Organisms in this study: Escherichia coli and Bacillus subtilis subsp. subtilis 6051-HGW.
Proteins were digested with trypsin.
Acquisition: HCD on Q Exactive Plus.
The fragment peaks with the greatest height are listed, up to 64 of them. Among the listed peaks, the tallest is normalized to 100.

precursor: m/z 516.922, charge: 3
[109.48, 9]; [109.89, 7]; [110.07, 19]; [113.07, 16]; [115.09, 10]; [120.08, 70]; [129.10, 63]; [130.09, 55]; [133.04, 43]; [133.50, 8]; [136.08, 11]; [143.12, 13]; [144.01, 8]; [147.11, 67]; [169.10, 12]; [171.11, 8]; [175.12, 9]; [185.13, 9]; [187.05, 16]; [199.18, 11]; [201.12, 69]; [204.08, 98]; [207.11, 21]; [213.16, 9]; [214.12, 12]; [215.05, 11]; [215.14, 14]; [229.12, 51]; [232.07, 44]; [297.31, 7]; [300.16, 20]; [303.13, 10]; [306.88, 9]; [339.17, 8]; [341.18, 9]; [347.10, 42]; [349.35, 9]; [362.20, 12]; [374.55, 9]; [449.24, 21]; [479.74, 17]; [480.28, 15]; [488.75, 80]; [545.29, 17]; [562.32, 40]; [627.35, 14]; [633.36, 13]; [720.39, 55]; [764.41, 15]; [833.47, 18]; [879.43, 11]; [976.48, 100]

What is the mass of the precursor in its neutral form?
Neutral mass = 3 × (m/z − 1.00728) = 1547.744 Da.

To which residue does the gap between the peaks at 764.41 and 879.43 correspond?
The distance between the peaks is 115.02, which fits the residue mass of aspartate (D), 115.03.

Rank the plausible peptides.
C(cam)ADLLPDHFSFVK [0.99]

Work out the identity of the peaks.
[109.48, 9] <none>; [109.89, 7] <none>; [110.07, 19] <imm H>; [113.07, 16] <none>; [115.09, 10] <none>; [120.08, 70] <imm F>; [129.10, 63] <y1-H2O>; [130.09, 55] <y1-NH3>; [133.04, 43] <a1>; [133.50, 8] <none>; [136.08, 11] <none>; [143.12, 13] <none>; [144.01, 8] <none>; [147.11, 67] <y1>; [169.10, 12] <none>; [171.11, 8] <none>; [175.12, 9] <none>; [185.13, 9] <none>; [187.05, 16] <none>; [199.18, 11] <none>; [201.12, 69] <int. DL-CO>; [204.08, 98] <a2>; [207.11, 21] <none>; [213.16, 9] <none>; [214.12, 12] <none>; [215.05, 11] <none>; [215.14, 14] <none>; [229.12, 51] <int. DL>; [232.07, 44] <b2>; [297.31, 7] <none>; [300.16, 20] <int. ADL>; [303.13, 10] <none>; [306.88, 9] <none>; [339.17, 8] <none>; [341.18, 9] <none>; [347.10, 42] <b3>; [349.35, 9] <none>; [362.20, 12] <none>; [374.55, 9] <none>; [449.24, 21] <none>; [479.74, 17] <y8-H2O++>; [480.28, 15] <y4>; [488.75, 80] <y8++>; [545.29, 17] <y9++>; [562.32, 40] <none>; [627.35, 14] <y5>; [633.36, 13] <none>; [720.39, 55] <none>; [764.41, 15] <y6>; [833.47, 18] <none>; [879.43, 11] <y7>; [976.48, 100] <y8>